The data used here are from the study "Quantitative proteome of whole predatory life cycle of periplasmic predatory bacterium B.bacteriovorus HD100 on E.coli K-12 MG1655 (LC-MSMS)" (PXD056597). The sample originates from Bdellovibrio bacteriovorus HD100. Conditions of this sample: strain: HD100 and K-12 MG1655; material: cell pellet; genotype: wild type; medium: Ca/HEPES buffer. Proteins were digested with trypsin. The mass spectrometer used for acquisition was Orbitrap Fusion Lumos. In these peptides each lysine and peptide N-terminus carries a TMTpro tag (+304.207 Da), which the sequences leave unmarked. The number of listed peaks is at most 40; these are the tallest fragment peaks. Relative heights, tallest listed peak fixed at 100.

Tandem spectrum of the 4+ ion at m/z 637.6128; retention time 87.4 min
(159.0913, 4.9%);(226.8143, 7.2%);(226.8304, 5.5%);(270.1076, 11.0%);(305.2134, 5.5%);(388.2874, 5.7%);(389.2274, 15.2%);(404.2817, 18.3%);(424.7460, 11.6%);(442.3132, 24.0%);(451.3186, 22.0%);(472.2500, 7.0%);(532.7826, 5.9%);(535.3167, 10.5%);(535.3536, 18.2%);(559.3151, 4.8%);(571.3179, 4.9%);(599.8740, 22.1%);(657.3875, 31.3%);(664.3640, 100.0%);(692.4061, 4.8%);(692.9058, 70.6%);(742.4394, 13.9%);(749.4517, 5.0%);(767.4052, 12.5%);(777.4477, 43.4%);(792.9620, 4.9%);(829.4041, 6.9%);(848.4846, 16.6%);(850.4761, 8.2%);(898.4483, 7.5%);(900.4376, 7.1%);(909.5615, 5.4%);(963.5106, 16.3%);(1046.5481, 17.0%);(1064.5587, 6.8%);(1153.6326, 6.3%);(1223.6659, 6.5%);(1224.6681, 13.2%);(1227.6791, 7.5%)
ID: VMEIADTVADEWKK
Match confidence: 99%
Next best: -
Modified residues: only the fixed ones
Molecular formula: C96[13C]21H190N20[15N]6O33S
Theoretical neutral mass: 2546.4236 Da
Error: -0.6 ppm
Bonds covered: 13 of 13
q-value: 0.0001
From protein: Uncharacterized protein (Bd1327, Q6MND1)
Order taken from the database: none
Marked peaks: 159.09 immonium W, 305.21 cleaved tag, 404.28 b1, 442.31 y2^2, 451.32 y1, 535.32 b2, 535.35 y3^2, 599.87 y4^2, 657.39 y5^2, 664.36 b3, 692.91 y6^2, 742.44 y7^2, 749.45 a4, 777.45 b4, 792.96 y8^2, 848.48 b5, 850.48 y9^2, 963.51 b6, 1046.55 b7-18, 1064.56 b7
Looks chimeric with: SPFMMLAEEVPEAR, charge 3, m/z 637.66; its peaks: 472.25 y4, 571.32 y5, 767.41 b4, 829.40 y7, 898.45 b5, 900.44 y8